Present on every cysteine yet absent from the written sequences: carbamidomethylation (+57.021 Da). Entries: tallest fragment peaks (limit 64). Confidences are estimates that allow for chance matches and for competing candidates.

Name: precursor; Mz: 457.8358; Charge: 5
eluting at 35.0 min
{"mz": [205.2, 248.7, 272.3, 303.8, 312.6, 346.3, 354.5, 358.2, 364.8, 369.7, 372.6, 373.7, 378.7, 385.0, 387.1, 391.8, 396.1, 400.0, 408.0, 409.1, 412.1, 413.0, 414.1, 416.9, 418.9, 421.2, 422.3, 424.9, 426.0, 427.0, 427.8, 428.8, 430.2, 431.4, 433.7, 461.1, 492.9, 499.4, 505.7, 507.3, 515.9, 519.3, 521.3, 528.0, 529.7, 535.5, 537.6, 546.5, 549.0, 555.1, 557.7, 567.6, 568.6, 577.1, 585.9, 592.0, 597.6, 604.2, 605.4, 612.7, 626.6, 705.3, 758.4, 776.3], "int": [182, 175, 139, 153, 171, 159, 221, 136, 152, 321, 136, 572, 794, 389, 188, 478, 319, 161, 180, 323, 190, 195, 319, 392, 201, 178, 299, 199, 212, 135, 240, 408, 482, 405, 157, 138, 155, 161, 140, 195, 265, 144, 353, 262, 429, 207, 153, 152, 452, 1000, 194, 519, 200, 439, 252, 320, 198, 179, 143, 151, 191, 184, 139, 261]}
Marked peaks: 378.7 [y10+++], 567.6 [y10++], 391.8 [b7++], 577.1 [b10++], 416.9 [y11+++], 385.0 [b10+++], 521.3 [y14+++], 409.1 [b3+], 776.3 [y7+], 705.3 [y6+], 205.2 [b3++], 604.2 [y5+], 248.7 [b4++], 312.6 [b5++], 519.3 [b9++]
Best hit: DRHSQTGRVDTKKATERGWG (almost certain, 99%)
Modifications: none; Molecular formula: C94H153N35O32; Calculated monoisotopic mass: 2284.1421 Da; Error: +0.2 ppm; Intensity explained: 29%; Backbone bonds with an ion: 10 of 19; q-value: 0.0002; Source protein: Ribosome-associated protein oga1 (oga1, O42914); Species: Schizosaccharomyces pombe; Order not fixed by the main ion series: D1-H3, R8-V9, T11-K13, E16-G20

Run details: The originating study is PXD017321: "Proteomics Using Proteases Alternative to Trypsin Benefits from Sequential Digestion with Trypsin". The sample originates from Schizosaccharomyces pombe OY26. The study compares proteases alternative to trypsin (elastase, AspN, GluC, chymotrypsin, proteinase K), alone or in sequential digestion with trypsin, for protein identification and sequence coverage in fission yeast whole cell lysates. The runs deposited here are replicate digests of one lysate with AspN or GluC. Conditions of this sample: strain: oy26; material: whole cell lysate; extract: in-gel digest with AspN. Protease for the digest: Asp-N. Fragmentation: CID; instrument: LTQ Orbitrap Elite. Expect fragment mass errors of up to 0.5 m/z.